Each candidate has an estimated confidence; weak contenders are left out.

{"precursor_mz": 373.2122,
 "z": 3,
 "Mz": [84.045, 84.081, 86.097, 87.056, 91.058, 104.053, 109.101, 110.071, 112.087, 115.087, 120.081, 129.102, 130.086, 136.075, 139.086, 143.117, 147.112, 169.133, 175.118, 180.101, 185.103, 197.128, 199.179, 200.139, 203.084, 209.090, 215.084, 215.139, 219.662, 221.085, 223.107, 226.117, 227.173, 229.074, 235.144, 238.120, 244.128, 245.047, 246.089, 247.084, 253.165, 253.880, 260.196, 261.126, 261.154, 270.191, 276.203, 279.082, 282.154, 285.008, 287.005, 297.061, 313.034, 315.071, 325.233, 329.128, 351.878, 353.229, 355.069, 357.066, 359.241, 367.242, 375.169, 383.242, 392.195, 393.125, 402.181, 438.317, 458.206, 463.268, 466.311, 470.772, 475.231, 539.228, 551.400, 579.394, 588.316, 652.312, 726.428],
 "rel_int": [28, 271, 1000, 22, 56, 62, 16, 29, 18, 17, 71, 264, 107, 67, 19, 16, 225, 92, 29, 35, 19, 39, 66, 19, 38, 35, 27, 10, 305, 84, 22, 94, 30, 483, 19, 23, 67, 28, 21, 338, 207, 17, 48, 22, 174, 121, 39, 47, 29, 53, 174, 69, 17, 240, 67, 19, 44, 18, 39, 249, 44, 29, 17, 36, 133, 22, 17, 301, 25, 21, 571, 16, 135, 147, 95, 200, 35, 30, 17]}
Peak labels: 84.081: imm. K-NH3 | 86.097: imm. L/I | 87.056: imm. N | 104.053: imm. M | 112.087: imm. R-NH3 | 129.102: y1-H2O | 130.086: y1-NH3 | 147.112: y1 | 169.133: int PV-CO | 175.118: b3-H2O 2+ | 197.128: int PV | 244.128: y2-NH3 | 246.089: int MN | 253.165: b2-NH3 | 261.126: int LM(ox) | 261.154: y2 | 270.191: b2 | 279.082: int M(ox)M | 351.878: parent-CH4SO 3+ | 353.229: int RPV | 367.242: b3 | 375.169: y3-NH3 | 392.195: y3 | 393.125: int M(ox)MN | 438.317: a4 | 466.311: b4 | 475.231: y4-CH4SO | 539.228: y4 | 551.400: a5 | 579.394: b5 | 588.316: y5-CH4SO | 652.312: y5 | 726.428: b6
Best candidate: IRPVLM(ox)MNK
Estimated confidence: confident, 98%
Mods: oxidation on M6
Calculated monoisotopic mass: 1116.6148 Da
Error: +0.0 ppm
Matched intensity: 59%
Precursor neutral mass: 1116.615 Da
Residues the ladder does not order: I1-R2

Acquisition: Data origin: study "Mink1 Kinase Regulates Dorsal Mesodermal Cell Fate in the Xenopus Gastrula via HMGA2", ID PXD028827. This one is from Xenopus tropicalis. Recorded for this sample: material: whole embryo lysate, soluble fraction; genotype: mink1 crispant; treatment: Cas9 with mink1 sgRNA injection; time: stage 10. Analysis was carried out on LTQ Orbitrap Elite.